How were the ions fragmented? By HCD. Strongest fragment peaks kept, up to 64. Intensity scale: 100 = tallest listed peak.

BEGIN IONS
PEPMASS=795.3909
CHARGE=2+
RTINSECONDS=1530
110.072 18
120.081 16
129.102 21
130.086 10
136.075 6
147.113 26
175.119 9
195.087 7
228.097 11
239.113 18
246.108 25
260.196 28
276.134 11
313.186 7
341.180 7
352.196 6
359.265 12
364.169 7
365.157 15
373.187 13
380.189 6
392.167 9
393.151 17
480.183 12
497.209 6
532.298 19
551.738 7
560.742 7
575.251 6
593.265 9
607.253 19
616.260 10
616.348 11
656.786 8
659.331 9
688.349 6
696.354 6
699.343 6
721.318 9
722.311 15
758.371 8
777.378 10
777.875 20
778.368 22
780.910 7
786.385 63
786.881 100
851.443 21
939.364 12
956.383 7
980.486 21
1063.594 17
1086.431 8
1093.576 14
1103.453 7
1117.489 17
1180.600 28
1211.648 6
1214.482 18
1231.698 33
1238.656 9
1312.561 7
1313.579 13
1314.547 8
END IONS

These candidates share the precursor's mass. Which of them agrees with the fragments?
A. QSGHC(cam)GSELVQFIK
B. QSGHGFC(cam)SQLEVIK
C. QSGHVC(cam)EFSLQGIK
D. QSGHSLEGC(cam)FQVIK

Option D. b and y ions matched: 5 for A, 7 for B, 4 for C and 12 for D.

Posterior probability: 0.99
Peak identities:
110.07,imm H
120.08,imm F
129.10,y1-H2O
130.09,y1-NH3
147.11,y1
195.09,GH internal
260.20,y2
276.13,FQ internal
359.27,y3
392.17,b4-H2O
393.15,b4-NH3
480.18,b5-NH3
497.21,b5
593.27,b6-NH3
607.25,b11-H2O^2
616.26,b11^2
656.79,b12-H2O^2
659.33,y11^2
721.32,b7-H2O
722.31,b7-NH3
786.39,precursor-H2O^2
786.88,precursor-NH3^2
851.44,y7
939.36,b9-NH3
956.38,b9
980.49,y8
1086.43,b10-NH3
1093.58,y9
1103.45,b10
1180.60,y10
1214.48,b11-NH3
1312.56,b12-H2O